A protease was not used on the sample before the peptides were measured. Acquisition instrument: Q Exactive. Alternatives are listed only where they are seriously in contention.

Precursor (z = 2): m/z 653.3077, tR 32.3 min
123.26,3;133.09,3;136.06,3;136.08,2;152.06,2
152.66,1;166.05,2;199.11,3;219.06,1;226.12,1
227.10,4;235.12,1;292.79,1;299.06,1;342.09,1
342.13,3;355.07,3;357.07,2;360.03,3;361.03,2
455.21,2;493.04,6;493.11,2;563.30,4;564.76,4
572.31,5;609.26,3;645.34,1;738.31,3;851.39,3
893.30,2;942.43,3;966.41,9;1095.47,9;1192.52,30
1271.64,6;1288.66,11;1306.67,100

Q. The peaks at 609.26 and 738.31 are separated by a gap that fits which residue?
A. Peak-to-peak difference 129.05; matches glutamate (E), residue mass 129.04.

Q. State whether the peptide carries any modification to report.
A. Yes. Present: oxidation on M11.

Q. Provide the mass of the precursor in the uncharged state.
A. Using (m/z − 1.00728) × 2, the mass is 1304.601 Da.

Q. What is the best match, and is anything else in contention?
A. IPEDLESREAM[+15.9949] (prob. 0.99)

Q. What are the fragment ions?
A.
| m/z | ion |
|---|---|
| 166.05 | y1 |
| 342.13 | int PED |
| 455.21 | b4 |
| 609.26 | y5 |
| 738.31 | y6 |
| 851.39 | y7 |
| 1095.47 | y9 |
| 1192.52 | y10 |

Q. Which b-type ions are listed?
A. b4.

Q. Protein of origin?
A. Golgin subfamily A member 2 (GOLGA2, Q08379), residues 726 to 736.

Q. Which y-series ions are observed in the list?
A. y1, y5, y6, y7, y9 and y10.

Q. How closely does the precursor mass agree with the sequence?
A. Theoretical m/z = 653.3032, thus error = +6.9 ppm.